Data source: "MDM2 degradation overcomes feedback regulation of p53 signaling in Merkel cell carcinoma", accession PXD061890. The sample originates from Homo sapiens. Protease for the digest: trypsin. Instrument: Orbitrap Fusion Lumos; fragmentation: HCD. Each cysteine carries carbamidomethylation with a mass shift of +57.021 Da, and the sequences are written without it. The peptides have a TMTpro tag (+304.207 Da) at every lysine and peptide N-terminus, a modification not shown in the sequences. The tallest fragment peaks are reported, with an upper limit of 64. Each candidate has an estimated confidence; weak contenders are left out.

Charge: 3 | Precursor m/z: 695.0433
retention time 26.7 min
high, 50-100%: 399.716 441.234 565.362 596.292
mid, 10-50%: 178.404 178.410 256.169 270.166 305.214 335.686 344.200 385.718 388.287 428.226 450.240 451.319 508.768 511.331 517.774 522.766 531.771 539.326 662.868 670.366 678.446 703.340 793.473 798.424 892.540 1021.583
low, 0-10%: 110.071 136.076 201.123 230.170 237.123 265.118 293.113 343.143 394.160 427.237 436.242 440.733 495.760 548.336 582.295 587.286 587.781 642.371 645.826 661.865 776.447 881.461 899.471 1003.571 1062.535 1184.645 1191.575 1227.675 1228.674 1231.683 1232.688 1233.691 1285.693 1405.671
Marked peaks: [(451.319, "y1+ +K"), (565.362, "y2+ +N"), (678.446, "y3+ +L"), (793.473, "y4+ +D"), (892.540, "y5+ +V"), (1021.583, "y6+ +E"), (1184.645, "y7+ +Y"), (1285.693, "y8+ +T"), (539.326, "b2+ +PH"), (270.166, "b2++"), (670.366, "b3+ +M"), (335.686, "b3++"), (798.424, "b4+ +Q"), (399.716, "b4++"), (899.471, "b5+ +T"), (450.240, "b5++"), (1062.535, "b6+ +Y"), (531.771, "b6++"), (1191.575, "b7+ +E"), (596.292, "b7++"), (645.826, "b8++ +V"), (1405.671, "b9+ +D"), (703.340, "b9++"), (548.336, "y2-NH3+"), (776.447, "y4-NH3+"), (1003.571, "y6-H2O+"), (881.461, "b5-H2O+"), (441.234, "b5-H2O++"), (522.766, "b6-H2O++"), (587.286, "b7-H2O++"), (587.781, "b7-NH3++"), (511.331, "a2+"), (642.371, "a3+"), (237.123, "internal-TY-CO"), (265.118, "internal-TY"), (293.113, "internal-YE"), (394.160, "internal-TYE"), (110.071, "H immonium"), (136.076, "Y immonium"), (305.214, "intact tag")]
Putative IDs: {"PHMQTYEVDLNK": "99%"}
PTMs: only the fixed ones; Molecular formula: C80[13C]14H149N19[15N]4O27S; Calculated monoisotopic mass: 2082.1065 Da; Intensity explained: 78%; Protein's organism: Homo sapiens; Precursor neutral mass: 2082.108 Da